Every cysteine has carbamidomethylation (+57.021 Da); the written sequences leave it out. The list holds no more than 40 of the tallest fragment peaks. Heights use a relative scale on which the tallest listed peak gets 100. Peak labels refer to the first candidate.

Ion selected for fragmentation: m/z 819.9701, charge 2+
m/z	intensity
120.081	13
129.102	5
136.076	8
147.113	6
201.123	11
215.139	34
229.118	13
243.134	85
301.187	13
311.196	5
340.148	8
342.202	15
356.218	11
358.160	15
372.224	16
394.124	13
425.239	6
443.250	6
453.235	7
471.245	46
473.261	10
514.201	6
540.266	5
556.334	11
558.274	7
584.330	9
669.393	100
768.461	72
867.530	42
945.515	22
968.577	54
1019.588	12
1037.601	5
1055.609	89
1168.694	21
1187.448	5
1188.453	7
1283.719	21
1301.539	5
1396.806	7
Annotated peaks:
| m/z | ion |
|---|---|
| 147.113 | y1 +K |
| 301.187 | y3 +GP |
| 372.224 | y4 +A |
| 669.393 | y7 +PSI |
| 768.461 | y8 +V |
| 867.530 | y9 +V |
| 968.577 | y10 +T |
| 1055.609 | y11 +S |
| 1168.694 | y12 +L |
| 1283.719 | y13 +D |
| 1396.806 | y14 +L |
| 243.134 | b2 +LE |
| 356.218 | b3 +L |
| 471.245 | b4 +D |
| 584.330 | b5 +L |
| 129.102 | y1-H2O |
| 1037.601 | y11-H2O |
| 453.235 | b4-H2O |
| 215.139 | a2 |
| 443.250 | a4 |
| 556.334 | a5 |
| 201.123 | LS internal |
| 229.118 | LD internal |
| 340.148 | ELD-H2O internal |
| 342.202 | LDL internal |
| 358.160 | ELD internal |
Assignment: LELDLSTVVPSIAGPK
Confidence: almost certain, 99%
Error: +1.0 ppm; Cleavages seen: 11 of 15; Taxon: Streptomyces albidoflavus; Precursor neutral mass: 1637.926 Da

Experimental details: Peptides were generated by digestion with trypsin. Setup: Orbitrap Exploris 480, HCD.